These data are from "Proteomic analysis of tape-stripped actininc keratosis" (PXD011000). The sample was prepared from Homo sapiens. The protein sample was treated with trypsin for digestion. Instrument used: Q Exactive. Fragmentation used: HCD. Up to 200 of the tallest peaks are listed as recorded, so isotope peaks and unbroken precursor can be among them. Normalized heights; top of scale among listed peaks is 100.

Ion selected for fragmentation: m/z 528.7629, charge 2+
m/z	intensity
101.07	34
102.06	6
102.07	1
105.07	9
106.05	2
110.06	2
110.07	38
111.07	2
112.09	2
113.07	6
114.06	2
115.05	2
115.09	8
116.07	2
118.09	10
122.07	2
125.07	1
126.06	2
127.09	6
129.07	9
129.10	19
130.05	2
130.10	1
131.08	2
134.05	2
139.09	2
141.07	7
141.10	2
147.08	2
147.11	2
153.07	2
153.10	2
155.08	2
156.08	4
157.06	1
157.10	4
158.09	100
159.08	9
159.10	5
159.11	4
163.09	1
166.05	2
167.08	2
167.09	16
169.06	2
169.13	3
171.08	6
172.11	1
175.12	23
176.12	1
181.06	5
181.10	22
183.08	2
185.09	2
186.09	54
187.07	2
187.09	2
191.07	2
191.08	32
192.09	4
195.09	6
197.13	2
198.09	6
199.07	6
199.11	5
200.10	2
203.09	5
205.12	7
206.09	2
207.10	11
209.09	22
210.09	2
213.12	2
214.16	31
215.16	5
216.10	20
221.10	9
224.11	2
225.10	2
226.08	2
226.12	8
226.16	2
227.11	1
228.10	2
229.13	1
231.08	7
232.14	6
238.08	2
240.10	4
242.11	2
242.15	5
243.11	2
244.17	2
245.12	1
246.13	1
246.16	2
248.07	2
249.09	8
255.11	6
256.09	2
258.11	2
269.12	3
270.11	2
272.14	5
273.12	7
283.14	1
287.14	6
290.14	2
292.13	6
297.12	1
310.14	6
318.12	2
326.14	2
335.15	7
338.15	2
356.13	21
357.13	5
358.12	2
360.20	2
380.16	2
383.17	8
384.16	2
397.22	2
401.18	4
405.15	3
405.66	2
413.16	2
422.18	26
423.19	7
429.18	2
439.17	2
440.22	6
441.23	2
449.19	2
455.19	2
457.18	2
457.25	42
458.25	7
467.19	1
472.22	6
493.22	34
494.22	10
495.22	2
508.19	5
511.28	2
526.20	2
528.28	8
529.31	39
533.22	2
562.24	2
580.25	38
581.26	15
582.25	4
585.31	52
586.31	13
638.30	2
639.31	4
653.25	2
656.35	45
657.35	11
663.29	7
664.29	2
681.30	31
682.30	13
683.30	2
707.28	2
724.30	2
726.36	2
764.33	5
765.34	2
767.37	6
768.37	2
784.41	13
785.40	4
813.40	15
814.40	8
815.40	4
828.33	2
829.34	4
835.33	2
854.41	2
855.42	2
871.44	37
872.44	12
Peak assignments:
m/z 175.12: y1 +R
m/z 232.14: y2 +G
m/z 360.20: y3 +Q
m/z 457.25: y4 +P
m/z 585.31: y6 +GA
m/z 656.35: y7 +A
m/z 784.41: y8 +Q
m/z 871.44: y9 +S
m/z 115.05: b1 +(cam)-G
m/z 186.09: b2 +A
m/z 273.12: b3 +S
m/z 401.18: b4 +Q
m/z 472.22: b5 +A
m/z 440.22: y4-17
m/z 767.37: y8-17
m/z 854.41: y9-17
m/z 255.11: b3-18
m/z 383.17: b4-18
m/z 455.19: b5-17
m/z 158.09: a2
m/z 245.12: a3
m/z 200.10: internal-AGA
m/z 226.12: internal-GAP
m/z 269.12: internal-ASQ-18
m/z 283.14: internal-PQG
m/z 287.14: internal-ASQ
m/z 101.07: imm Q
m/z 112.09: imm R-17
m/z 102.07: imm Q 13C
m/z 159.10: a2 13C
m/z 176.12: y1 13C
m/z 187.09: b2 13C
m/z 441.23: y4-17 13C
m/z 458.25: y4 13C
m/z 586.31: y6 13C
m/z 657.35: y7 13C
m/z 768.37: y8-17 13C
m/z 872.44: y9 13C
Best hit: (cam)-GASQAGAPQGR
Chance of being right: 65%
Lower-ranked matches: something unlisted (prob. 35%)
Precursor neutral mass: 1055.511 Da